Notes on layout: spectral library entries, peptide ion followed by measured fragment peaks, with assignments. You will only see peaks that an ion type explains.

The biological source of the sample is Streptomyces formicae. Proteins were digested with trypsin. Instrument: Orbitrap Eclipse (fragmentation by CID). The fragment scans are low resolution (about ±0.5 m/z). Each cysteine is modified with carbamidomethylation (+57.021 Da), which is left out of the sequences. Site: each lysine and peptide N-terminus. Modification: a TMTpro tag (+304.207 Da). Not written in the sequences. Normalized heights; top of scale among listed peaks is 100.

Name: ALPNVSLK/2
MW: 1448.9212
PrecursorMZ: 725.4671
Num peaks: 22
348.25 5 a1
376.26 32 b1
451.31 21 y1
461.47 3 a2
481.39 3 y6^2+
489.35 66 b2
490.36 3 b2 13C
537.86 4 y7^2+
564.38 5 y2
651.46 20 y3
652.31 8 y3 13C
700.38 7 b4
716.46 21 precursor-18^2+
750.50 5 y4
799.53 17 b5
886.61 9 b6
943.59 2 y6-18
961.57 100 y6
962.41 7 y6 13C
999.64 14 b7
1074.71 19 y7
1075.73 5 y7 13C
Est. probability: 0.99

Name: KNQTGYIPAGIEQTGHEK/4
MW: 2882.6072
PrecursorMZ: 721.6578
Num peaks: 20
451.28 43 y1
452.30 13 y1 13C
490.52 15 b3^2+
569.49 14 b5^2+
580.37 41 y2
581.37 16 y2 13C
650.77 21 b6^2+
707.87 100 b7^2+
736.35 28 y11^2+
769.13 28 b16^3+
774.44 26 y4
775.40 16 y4 13C
811.92 29 b17^3+ or b10-17^2+
820.46 21 b10^2+
875.39 14 y5
876.99 22 b11^2+
902.78 16 y14^2+
941.52 28 b12^2+
1413.86 12 b7
1414.82 13 b7 13C
Est. probability: 0.99

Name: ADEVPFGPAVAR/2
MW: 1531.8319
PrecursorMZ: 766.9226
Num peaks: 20
376.22 17 b1
491.24 54 b2
570.37 10 y6
620.29 54 b3
691.37 13 a4
719.41 99 b4
720.40 12 b4 13C
757.83 32 precursor-18^2+
814.45 100 y8
815.50 15 y8 13C
913.49 44 y9
914.48 6 y9 13C
963.46 21 b6
1020.50 14 b7
1042.54 89 y10
1043.58 11 y10 13C
1157.58 39 y11
1287.65 9 b10
1358.65 16 b11
1359.64 6 b11 13C
Est. probability: 0.99

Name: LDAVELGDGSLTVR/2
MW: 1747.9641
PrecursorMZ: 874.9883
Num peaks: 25
418.45 6 b1
533.35 43 b2
604.23 8 b3
632.40 100 y6
633.21 5 y6 13C
703.45 17 b4
747.35 6 y7
804.42 19 y8
832.53 23 b5
833.61 8 b5 13C
865.93 19 precursor-18^2+
917.43 25 y9
945.57 21 b6
1002.61 7 b7
1046.57 26 y10
1047.61 6 y10 13C
1117.56 66 b8
1145.76 12 y11
1216.67 95 y12
1217.68 14 y12 13C
1331.65 31 y13
1332.68 8 y13 13C
1475.71 4 b12
1574.79 4 b13
1575.89 4 b13 13C
Est. probability: 0.99